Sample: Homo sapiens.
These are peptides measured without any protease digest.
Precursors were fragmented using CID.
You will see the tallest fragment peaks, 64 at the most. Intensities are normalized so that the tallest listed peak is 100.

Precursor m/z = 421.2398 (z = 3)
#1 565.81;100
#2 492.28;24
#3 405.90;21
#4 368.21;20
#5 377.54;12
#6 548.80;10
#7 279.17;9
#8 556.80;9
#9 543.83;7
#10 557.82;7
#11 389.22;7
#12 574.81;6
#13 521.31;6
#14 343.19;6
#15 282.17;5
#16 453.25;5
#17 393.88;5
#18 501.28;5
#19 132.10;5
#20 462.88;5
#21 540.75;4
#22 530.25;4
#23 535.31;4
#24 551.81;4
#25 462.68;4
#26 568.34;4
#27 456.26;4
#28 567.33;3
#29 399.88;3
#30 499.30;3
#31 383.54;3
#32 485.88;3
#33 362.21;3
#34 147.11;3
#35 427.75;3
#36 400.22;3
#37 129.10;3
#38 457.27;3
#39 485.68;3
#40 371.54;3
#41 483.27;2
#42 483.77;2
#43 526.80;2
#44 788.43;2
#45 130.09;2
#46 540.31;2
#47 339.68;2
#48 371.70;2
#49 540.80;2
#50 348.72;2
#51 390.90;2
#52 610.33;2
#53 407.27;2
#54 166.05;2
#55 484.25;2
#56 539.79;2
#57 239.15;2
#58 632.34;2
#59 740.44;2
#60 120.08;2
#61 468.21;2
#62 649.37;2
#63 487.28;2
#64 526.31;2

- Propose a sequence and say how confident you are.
    RWPKKSAEFL [0.99]

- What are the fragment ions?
  565.81 -> b9++, 492.28 -> b8++, 279.17 -> y2, 556.80 -> b9-H2O++, 343.19 -> b2, 132.10 -> y1, 568.34 -> b4, 427.75 -> b7++, 483.27 -> b8-H2O++, 348.72 -> b5++, 120.08 -> imm F

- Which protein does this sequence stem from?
  Large ribosomal subunit protein uL22 (RPL17, P18621), residues 82 to 91.

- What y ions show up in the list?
  y1 and y2.